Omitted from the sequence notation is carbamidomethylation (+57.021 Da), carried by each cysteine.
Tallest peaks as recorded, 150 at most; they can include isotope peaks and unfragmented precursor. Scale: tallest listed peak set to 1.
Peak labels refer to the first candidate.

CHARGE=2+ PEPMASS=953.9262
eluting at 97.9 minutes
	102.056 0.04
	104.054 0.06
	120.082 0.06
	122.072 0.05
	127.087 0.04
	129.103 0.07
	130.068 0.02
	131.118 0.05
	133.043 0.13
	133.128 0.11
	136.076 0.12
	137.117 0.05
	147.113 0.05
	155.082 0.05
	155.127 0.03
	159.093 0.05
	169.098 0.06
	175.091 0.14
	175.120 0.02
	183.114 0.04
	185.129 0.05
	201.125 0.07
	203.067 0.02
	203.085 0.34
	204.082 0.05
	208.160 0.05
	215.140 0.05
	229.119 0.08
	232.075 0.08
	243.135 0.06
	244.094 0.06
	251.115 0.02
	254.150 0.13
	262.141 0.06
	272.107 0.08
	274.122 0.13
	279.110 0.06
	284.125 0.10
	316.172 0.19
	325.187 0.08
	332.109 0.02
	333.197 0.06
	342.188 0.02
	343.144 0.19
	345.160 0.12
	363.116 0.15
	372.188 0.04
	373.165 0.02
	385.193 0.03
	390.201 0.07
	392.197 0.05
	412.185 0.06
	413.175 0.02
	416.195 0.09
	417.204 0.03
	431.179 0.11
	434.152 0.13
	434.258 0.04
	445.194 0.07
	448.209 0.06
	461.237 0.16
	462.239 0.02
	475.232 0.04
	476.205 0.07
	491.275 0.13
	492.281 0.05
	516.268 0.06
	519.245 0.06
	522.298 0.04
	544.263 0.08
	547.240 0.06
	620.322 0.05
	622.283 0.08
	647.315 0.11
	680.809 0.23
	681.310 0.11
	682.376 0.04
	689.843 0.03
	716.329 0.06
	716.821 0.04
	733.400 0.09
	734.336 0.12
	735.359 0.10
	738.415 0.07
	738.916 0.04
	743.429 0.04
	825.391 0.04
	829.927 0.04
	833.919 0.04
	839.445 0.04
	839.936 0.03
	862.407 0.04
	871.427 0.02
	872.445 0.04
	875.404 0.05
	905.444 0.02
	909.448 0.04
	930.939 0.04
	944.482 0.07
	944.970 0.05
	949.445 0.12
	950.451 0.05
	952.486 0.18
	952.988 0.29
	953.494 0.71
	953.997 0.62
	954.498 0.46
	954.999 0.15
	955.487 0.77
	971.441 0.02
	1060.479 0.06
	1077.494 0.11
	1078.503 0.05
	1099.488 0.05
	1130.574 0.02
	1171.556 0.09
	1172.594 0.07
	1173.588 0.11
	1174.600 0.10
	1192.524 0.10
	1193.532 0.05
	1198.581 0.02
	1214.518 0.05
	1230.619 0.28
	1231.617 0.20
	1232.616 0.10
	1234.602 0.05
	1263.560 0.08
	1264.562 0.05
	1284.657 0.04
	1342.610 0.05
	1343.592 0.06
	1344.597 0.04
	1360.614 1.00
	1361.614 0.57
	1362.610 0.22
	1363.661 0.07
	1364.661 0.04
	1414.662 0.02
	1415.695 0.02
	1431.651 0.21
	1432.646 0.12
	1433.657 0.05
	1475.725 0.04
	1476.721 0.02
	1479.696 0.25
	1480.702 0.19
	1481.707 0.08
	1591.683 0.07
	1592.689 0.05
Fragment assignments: 1360.61: y12, 1361.61: y12 13C, 203.09: b2, 680.81: y12²⁺, 1362.61: y12 13C2, 1431.65: y13, 316.17: b3, 461.24: y4, 175.09: a2, 274.12: internal LC, 133.04: C(cam) immonium, 1432.65: y13 13C, 949.45: y8, 345.16: internal ALC, 647.32: y5, 681.31: y12²⁺ 13C, 1077.49: y9, 284.13: internal PAD, 1192.52: y10, 416.20: internal ALCA, 232.08: internal CA, 1263.56: y11, 1591.68: y14, 476.21: b4, 129.10: y1-H2O, 390.20: y3, 262.14: y2, 547.24: b5, 104.05: M immonium, 519.25: a5, 244.09: internal DQ, 1343.59: y12-NH3, 169.10: internal AP, 1060.48: y9-NH3, 412.19: internal PADQ, 716.33: y13²⁺, 204.08: internal CA-CO, 950.45: y8 13C, 1592.69: y14 13C, 1342.61: y12-H2O, 1193.53: y10 13C, 185.13: internal AL, 159.09: W immonium, 1264.56: y11 13C, 1078.50: y9 13C, 147.11: y1, 1433.66: y13 13C2, 372.19: y3-H2O, 862.41: y7, 1344.60: y12-NH3 13C, 462.24: y4 13C
Suggested sequence: MALCAPADQSQSWAQDK
ID confidence: 99%
Modified residues: only the fixed ones
Molecular formula: C79H123N23O28S2
Mass error: +1.5 ppm
Bond coverage: 14 of 16
Organism: Homo sapiens
Stretches of unproven order: M1-A2, Q11-S12

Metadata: Material from Homo sapiens was analysed. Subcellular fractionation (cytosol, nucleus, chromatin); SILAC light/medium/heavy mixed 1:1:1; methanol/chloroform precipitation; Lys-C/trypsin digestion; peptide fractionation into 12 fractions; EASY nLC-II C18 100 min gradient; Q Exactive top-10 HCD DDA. The sample: material: cultured cells; method: SILAC triplex (light, medium, heavy), Q Exactive HCD DDA; mixed cell types: embryonic stem cells, embryonic stem cell-derived MSC, bone marrow-derived MSC; extract: nuclear protein fraction; fraction: 1. The protein sample was treated with trypsin for digestion. The peptide ions were fragmented by HCD.